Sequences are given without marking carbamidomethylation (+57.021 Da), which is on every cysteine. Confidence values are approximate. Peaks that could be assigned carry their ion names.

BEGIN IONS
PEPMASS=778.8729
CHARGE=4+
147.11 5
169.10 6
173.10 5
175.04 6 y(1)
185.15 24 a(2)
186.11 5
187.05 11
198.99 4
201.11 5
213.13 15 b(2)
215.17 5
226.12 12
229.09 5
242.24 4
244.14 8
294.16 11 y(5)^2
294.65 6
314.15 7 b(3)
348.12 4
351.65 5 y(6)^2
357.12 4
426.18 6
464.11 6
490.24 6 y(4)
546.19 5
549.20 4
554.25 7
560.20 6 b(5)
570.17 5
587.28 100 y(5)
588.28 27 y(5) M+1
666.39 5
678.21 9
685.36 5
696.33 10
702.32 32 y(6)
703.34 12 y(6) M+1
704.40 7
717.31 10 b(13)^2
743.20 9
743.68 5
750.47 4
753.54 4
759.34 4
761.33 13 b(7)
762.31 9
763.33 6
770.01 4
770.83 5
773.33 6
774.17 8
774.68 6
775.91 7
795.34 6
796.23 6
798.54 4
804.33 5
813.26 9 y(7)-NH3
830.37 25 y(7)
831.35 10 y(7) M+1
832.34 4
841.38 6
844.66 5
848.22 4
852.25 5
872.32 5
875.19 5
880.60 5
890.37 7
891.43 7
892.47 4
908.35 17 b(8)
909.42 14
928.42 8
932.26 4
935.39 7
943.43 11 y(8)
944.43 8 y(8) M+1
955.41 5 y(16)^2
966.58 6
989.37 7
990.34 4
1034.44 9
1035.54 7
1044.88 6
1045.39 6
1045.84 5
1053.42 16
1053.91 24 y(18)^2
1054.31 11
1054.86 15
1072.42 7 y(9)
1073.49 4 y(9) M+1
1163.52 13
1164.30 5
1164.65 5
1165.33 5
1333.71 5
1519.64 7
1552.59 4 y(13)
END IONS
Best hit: IVTMDSNFVPVNDKYSMVELQDPNSNR
Chance of being right: 99%
Theoretical neutral mass: 3111.4641 Da; Bond coverage: 16 of 26; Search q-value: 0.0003; Organism: Homo sapiens; Measured neutral mass: 3111.462 Da; Order not fixed by the main ion series: I1-V2, M4-D5, S6-N7, P10-V11, N12-D13, Y15-V18, N24-N26

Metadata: The sample material stems from Homo sapiens. Enzymatic digestion was performed using trypsin. Low-resolution MS/MS; allow 0.5 m/z on fragment masses.